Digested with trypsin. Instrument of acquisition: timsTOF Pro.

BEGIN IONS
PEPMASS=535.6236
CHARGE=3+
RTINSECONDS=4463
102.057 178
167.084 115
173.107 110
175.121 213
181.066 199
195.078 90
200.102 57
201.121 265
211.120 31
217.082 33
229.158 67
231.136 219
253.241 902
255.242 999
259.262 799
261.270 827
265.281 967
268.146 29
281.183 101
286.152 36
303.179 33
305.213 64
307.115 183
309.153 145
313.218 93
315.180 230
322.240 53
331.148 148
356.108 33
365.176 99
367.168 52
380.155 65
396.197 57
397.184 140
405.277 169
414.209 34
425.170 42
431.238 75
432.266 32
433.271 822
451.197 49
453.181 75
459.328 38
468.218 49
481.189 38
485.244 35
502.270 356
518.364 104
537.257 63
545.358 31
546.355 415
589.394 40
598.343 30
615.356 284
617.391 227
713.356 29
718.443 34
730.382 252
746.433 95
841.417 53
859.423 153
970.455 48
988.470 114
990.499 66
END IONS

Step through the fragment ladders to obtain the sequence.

The precursor has m/z 535.6236 and charge 3+, which gives a neutral mass of 1603.849 Da.

The y-ion series, read from the C-terminus, with a start of 19.018 (water plus a proton):
y1 175.121: +156.103 = R
y2 303.179: +128.058 = Q
y3 431.238: +128.059 = Q
y4 502.270: +71.032 = A
y5 615.356: +113.086 = L/I
y6 730.382: +115.026 = D
y7 859.423: +129.041 = E
y8 988.470: +129.047 = E
From: last y ion; to: whole peptide (MH+); difference: 616.39 = a gap, not read here

Take a proton (1.007) as the start and read the b series from the N-terminus:
b1 433.271: +432.264 = Q with the terminal +304.21
b2 546.355: +113.084 = L/I
b3 617.391: +71.036 = A
b4 746.433: +129.042 = E
b6 990.499: +244.066 = possibly D + E

(tmtpro)-QLAEEDLAQQR, calculated mass 1603.849 Da, is the peptide that was matched. The masses do not tell L from I, so that choice is not read from the ladders.

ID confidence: 99%
Marked peaks:
175.121: y1
303.179: y2
431.238: y3
502.270: y4
615.356: y5
730.382: y6
859.423: y7
988.470: y8
433.271: b1
546.355: b2
617.391: b3
746.433: b4
990.499: b6
286.152: y2-NH3
414.209: y3-NH3
485.244: y4-NH3
713.356: y6-NH3
841.417: y7-H2O
970.455: y8-H2O
405.277: a1
518.364: a2
589.394: a3
718.443: a4
305.213: intact tag